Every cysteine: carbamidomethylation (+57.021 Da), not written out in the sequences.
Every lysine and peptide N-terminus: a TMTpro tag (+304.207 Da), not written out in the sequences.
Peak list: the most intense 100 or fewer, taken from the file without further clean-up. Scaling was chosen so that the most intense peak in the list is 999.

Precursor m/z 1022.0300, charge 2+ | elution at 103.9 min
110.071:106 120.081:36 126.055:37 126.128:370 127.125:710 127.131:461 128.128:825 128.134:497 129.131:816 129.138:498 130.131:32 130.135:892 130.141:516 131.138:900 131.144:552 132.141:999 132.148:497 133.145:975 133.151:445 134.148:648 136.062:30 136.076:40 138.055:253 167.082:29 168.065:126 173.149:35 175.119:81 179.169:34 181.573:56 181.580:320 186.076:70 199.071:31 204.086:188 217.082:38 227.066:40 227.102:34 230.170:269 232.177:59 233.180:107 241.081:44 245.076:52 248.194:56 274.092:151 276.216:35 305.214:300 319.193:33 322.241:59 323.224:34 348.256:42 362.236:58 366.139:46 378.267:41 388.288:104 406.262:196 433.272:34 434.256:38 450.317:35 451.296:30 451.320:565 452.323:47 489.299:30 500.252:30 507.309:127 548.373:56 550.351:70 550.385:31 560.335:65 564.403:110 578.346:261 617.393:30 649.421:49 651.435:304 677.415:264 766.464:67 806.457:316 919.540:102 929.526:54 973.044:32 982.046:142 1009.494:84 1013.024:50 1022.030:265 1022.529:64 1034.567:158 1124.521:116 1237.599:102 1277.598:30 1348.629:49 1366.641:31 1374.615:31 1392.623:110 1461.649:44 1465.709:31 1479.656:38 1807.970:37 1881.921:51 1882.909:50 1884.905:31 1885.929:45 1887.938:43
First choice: TTAVEIDY(+79.97)DSLK (99%)
Mods: phosphorylation on Y8
Precursor mass error: -0.8 ppm
Explained intensity: 81%
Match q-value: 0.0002
Protein: FYN-binding protein 1 (Fyb1, O35601)
Residues: 552-563
Taxon: Mus musculus
Order not shown by the fragments: none
Matched peaks: 126.128 tag reporter, 127.125 tag reporter, 127.131 tag reporter, 128.128 tag reporter, 128.134 tag reporter, 129.131 tag reporter, 129.138 tag reporter, 130.131 tag reporter, 130.135 tag reporter, 130.141 tag reporter, 131.138 tag reporter, 131.144 tag reporter, 132.141 tag reporter, 132.148 tag reporter, 133.145 tag reporter, 133.151 tag reporter, 134.148 tag reporter, 136.076 immonium Y, 305.214 intact tag, 378.267 a1, 406.262 b1, 451.320 y1, 452.323 y1 M+1, 489.299 b2-H2O, 507.309 b2, 550.351 a3, 560.335 b3-H2O, 564.403 y2, 578.346 b3, 649.421 a4, 651.435 y3, 677.415 b4, 766.464 y4, 806.457 b5, 919.540 b6, 973.044 precursor-H3PO4^2+, 1009.494 y5, 1013.024 precursor-H2O^2+, 1022.030 precursor^2+, 1022.529 precursor^2+ M+1, 1034.567 b7, 1124.521 y6, 1237.599 y7, 1277.598 b8, 1348.629 y8-H2O, 1366.641 y8, 1374.615 b9-H2O, 1392.623 b9, 1461.649 b10-H2O, 1465.709 y9, 1479.656 b10

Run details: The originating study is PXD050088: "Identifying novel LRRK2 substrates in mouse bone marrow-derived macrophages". Organism of origin: Mus musculus. Experimental condition: material: bone marrow-derived macrophages. The digesting enzyme was trypsin. Note that the data were acquired on Orbitrap Eclipse with HCD fragmentation.